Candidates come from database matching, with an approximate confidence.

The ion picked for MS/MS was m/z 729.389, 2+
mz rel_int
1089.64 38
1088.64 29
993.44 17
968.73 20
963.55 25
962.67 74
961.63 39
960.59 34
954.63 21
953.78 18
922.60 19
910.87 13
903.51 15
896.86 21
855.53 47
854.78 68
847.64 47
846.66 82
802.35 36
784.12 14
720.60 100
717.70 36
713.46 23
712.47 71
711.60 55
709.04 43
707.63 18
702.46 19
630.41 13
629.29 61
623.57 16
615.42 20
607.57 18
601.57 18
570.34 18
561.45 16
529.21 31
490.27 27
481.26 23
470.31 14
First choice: [Carbamidomethyl]-GAAIGAGTAGLAGGAASK (long shot, 30%) / none of these (likely, 70%)
What each peak is: 470.31 a6, 490.27 y6, 561.45 y7, 601.57 y15++, 720.60 precursor-H2O++, 802.35 y10, 903.51 y11, 960.59 y12, 1088.64 y14

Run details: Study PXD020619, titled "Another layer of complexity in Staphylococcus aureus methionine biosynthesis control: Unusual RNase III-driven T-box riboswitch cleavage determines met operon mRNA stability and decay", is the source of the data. Sample: Staphylococcus aureus subsp. aureus str. Newman. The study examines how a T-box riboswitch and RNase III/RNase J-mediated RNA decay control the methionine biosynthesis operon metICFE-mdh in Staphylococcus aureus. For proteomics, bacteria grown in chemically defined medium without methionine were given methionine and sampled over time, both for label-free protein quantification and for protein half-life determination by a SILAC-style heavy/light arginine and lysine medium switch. The sample: strain: Newman; material: cells; medium: chemically defined medium without methionine; treatment: methionine addition after methionine deprivation; dose: 10 mM methionine. Enzyme: trypsin. Expect fragment mass errors of up to 0.5 m/z.